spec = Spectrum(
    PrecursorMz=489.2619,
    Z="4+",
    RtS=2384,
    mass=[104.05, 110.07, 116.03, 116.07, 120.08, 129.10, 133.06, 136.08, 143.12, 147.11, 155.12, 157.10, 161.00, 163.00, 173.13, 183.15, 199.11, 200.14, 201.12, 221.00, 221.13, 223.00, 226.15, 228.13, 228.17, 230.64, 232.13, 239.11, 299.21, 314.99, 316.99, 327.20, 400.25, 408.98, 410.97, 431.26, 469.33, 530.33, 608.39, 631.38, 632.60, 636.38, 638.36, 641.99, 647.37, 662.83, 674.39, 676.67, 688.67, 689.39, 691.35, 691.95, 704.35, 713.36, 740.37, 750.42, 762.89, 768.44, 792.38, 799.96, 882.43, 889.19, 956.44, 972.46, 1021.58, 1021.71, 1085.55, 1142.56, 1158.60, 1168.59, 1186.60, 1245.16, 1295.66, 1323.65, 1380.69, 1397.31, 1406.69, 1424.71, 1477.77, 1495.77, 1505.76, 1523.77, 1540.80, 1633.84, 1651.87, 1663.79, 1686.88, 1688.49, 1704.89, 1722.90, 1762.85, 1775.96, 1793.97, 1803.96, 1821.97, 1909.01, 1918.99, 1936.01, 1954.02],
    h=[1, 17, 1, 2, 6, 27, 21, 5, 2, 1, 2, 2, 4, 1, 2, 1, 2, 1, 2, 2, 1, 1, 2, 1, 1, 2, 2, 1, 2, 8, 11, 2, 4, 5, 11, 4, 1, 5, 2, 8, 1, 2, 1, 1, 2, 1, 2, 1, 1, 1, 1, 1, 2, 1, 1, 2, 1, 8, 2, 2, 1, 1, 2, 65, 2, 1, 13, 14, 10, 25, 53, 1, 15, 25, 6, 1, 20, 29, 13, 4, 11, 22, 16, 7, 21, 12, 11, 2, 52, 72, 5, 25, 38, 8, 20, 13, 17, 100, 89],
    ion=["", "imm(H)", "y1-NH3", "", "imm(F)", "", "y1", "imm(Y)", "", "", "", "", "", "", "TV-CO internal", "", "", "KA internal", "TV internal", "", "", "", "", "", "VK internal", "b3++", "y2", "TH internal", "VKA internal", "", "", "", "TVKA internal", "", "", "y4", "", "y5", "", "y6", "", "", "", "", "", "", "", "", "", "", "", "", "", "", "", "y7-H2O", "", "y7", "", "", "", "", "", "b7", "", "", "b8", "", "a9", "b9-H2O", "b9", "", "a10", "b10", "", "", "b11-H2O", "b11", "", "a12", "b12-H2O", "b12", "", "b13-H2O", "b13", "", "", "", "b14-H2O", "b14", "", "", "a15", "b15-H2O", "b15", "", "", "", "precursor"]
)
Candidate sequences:
#1 FRRYSFDITHTVKAVN (confidence 99%)
Molecular formula: C89H136N26O24
Matched intensity: 66%

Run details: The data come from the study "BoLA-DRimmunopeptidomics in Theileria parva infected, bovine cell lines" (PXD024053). Biological source: Bos taurus. Sample preparation did not include digestion with a protease.